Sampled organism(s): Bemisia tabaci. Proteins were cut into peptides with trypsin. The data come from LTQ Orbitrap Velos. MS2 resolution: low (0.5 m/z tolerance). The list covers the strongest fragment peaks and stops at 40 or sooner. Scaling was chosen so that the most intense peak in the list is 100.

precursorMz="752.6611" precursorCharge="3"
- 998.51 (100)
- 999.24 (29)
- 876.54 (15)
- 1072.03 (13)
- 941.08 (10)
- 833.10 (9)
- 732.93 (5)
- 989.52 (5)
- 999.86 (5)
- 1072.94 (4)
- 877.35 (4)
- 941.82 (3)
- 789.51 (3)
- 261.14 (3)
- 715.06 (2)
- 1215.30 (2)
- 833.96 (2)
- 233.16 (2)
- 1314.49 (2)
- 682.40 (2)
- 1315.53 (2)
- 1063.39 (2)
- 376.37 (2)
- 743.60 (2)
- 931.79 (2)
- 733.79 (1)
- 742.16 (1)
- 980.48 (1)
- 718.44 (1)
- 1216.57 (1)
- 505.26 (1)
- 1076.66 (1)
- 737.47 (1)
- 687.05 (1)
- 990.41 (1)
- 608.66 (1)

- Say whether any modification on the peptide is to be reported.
  Yes. On the peptide: methylthio (MMTS) blocking on C9.

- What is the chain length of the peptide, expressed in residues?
  19 residues long.

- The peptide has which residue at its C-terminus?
  Lysine (K).

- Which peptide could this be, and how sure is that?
  1) LFDESSLTC[Methylthio]LDDEELHESK, 99%

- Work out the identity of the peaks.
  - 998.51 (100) y17++
- 999.24 (29) ?
- 876.54 (15) y15++
- 1072.03 (13) y18++
- 941.08 (10) y16++
- 833.10 (9) y14++
- 732.93 (5) y12++
- 989.52 (5) y17-H2O++
- 999.86 (5) ?
- 1072.94 (4) ?
- 877.35 (4) ?
- 941.82 (3) ?
- 789.51 (3) y13++
- 261.14 (3) b2
- 715.06 (2) y18+++
- 1215.30 (2) ?
- 833.96 (2) ?
- 233.16 (2) a2
- 1314.49 (2) ?
- 682.40 (2) ?
- 1315.53 (2) ?
- 1063.39 (2) ?
- 376.37 (2) ?
- 743.60 (2) ?
- 931.79 (2) ?
- 733.79 (1) ?
- 742.16 (1) ?
- 980.48 (1) ?
- 718.44 (1) ?
- 1216.57 (1) ?
- 505.26 (1) ?
- 1076.66 (1) ?
- 737.47 (1) ?
- 687.05 (1) ?
- 990.41 (1) ?
- 608.66 (1) ?

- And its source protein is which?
  Chitin-binding type-2 domain-containing protein (BEMITA_LOCUS8949, A0A9P0AGF1), residues 202 to 220.

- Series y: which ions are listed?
  y12, y13, y14, y15, y16, y17 and y18.

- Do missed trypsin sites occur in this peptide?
  The peptide contains none.

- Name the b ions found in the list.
  b2.